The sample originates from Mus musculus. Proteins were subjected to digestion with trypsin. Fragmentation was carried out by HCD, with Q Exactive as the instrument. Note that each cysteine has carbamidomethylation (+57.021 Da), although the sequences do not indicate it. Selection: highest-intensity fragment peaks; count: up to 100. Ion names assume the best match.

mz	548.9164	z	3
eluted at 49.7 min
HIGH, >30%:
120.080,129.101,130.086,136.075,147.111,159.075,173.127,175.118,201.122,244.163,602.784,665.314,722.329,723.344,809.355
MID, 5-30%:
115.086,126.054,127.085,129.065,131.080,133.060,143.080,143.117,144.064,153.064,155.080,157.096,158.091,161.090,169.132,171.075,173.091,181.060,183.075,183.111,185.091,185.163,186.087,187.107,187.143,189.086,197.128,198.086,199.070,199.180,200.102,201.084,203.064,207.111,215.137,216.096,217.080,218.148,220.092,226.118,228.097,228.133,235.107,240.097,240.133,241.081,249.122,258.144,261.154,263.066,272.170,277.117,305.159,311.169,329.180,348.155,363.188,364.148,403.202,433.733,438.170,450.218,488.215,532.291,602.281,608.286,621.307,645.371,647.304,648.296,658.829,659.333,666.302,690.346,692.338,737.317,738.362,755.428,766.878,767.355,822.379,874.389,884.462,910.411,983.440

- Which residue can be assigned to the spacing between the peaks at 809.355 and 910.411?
  The peaks are 101.056 apart, matching threonine (T) with residue mass 101.048.

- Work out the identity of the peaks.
  y1 147.111, y3 363.188, y4 450.218, y6 608.286, y7 665.314, y8 722.329, y9 809.355, y10 910.411, b2 159.075, y1-H2O 129.101, y1-NH3 130.086, y2-H2O 258.144, y3-H2O 2+ 173.091, y7-H2O 647.304, y7-NH3 648.296, b3-H2O 228.097, a2 131.080, int. GSA-H2O 198.086, int. GSA 216.096, int. FEA 348.155, int. SFE 364.148, immonium F 120.080

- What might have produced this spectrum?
  GTSFEAAATSGGSASSEK, probability 99%

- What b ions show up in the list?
  b2.

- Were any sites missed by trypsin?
  None.

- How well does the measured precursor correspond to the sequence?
  We calculate m/z 548.9164, so the error is -0.1 ppm.